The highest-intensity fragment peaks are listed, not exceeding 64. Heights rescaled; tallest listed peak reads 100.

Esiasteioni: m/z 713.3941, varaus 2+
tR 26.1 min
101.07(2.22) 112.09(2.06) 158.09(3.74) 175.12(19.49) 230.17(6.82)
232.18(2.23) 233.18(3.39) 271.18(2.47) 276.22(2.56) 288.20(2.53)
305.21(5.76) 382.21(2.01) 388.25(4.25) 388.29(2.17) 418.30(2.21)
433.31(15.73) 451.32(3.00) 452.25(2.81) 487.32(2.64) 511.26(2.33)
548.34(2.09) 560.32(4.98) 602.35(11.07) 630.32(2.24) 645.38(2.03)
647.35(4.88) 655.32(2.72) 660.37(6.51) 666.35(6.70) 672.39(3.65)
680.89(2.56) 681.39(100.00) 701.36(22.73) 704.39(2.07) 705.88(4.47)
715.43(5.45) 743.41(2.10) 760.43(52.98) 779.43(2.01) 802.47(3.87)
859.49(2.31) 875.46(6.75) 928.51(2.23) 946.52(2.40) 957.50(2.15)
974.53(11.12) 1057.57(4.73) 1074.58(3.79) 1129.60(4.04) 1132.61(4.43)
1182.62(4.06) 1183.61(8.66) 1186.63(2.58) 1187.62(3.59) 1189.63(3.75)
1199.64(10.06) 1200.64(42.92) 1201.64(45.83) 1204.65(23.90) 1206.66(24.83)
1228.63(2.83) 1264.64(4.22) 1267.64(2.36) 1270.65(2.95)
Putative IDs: {"(+304.21)-M(+15.99)VDLSGSQLR": 0.99}
Modifications: a TMTpro tag on the N-terminus and oxidation on M1
Elemental formula: C53[13C]7H105N15[15N]2O20S
Error: +8.3 ppm
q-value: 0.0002
From protein: Leucine-rich repeat-containing protein 10 (Lrrc10, Q8K3W2)
Position in protein: 33-42
Protein's organism: Mus musculus
Neutral mass: 1424.774 Da
Stretches of unproven order: G6-Q8
Annotation:
101.07: Q immonium
112.09: R-NH3 immonium
158.09: y1-NH3
175.12: y1
271.18: y2-NH3
288.20: y2
305.21: whole tag
452.25: b1
487.32: b2-CH4SO
560.32: y5
602.35: b3-CH4SO
630.32: y6-NH3
647.35: y6
666.35: b3
681.39: prec-CH4SO(2+)
704.39: prec-H2O(2+)
715.43: b4-CH4SO
743.41: y7-NH3
760.43: y7
779.43: b4
802.47: b5-CH4SO
859.49: b6-CH4SO
875.46: y8
946.52: b7-CH4SO
957.50: y9-NH3
974.53: y9
1074.58: b8-CH4SO

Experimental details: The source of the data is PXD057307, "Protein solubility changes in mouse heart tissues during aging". The material is from Mus musculus. Sample conditions: material: heart tissue; fraction: 31. The protease used was trypsin. Instrument and fragmentation method: Q Exactive HF, HCD.